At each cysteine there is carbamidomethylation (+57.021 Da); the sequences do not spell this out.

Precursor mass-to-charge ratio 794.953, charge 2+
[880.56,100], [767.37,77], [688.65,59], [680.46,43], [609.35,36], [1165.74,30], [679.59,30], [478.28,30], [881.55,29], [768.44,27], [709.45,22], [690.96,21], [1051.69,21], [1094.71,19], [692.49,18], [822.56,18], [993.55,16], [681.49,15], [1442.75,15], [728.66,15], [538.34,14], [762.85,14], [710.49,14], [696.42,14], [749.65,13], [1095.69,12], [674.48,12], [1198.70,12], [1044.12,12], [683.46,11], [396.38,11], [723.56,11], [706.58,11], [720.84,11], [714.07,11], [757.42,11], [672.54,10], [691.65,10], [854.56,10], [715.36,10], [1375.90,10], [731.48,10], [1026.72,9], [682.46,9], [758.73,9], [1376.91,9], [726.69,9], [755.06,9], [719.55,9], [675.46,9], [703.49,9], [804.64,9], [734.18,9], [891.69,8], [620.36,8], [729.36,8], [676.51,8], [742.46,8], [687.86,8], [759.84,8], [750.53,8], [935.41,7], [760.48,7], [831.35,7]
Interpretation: VNPIATILSAAM(ox)MLK, probability 65%; alternatively VNPIATILSAAMM(ox)LK, probability 25%
Too few site-determining ions to place the modification firmly.
Observed mass: 1587.891 Da
What each peak is under the best match: y(4) at 538.34 | y(5) +A at 609.35 | y(6) +A at 680.46 | y(7) +S at 767.37 | y(8) +L at 880.56 | y(9) +I at 993.55 | y(10) +T at 1094.71 | y(11) +A at 1165.74 | y(13) +PI at 1375.90 | y(13)²⁺ at 688.65 | b(7) at 709.45 | b(8) +L at 822.56 | b(11) +SAA at 1051.69 | b(12) +M(ox) at 1198.70 | b(14) +ML at 1442.75 | b(5)-NH3 at 478.28 | b(7)-NH3 at 692.49 | b(8)-H2O at 804.64 | b(9)-H2O at 891.69 | a(4) at 396.38 | y(6) iso1 at 681.49 | y(7) iso1 at 768.44 | y(8) iso1 at 881.55 | y(10) iso1 at 1095.69 | y(13) iso1 at 1376.91

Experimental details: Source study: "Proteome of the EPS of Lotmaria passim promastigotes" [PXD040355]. The study characterises the protein composition of extracellular polymeric substances (EPS) with extracellular vesicles secreted by promastigotes of the honeybee trypanosomatid parasite Lotmaria passim. EPS from late-log cultures was collected by ultracentrifugation and profiled by LC-MS/MS, and the protein list was compared with published vesicle proteomes of other trypanosomatids. Conditions of this sample: organism: Lotmaria passim; material: extracellular polymeric substances with extracellular vesicles from promastigotes; time: late-log phase; extract: 100,000 x g ultracentrifugation pellet, in-gel trypsin digest. Proteins were proteolysed with trypsin. The fragmentation method was CID, and the measurements were made on LTQ Orbitrap Velos. Fragment masses are of low resolution, good to about 0.5 m/z.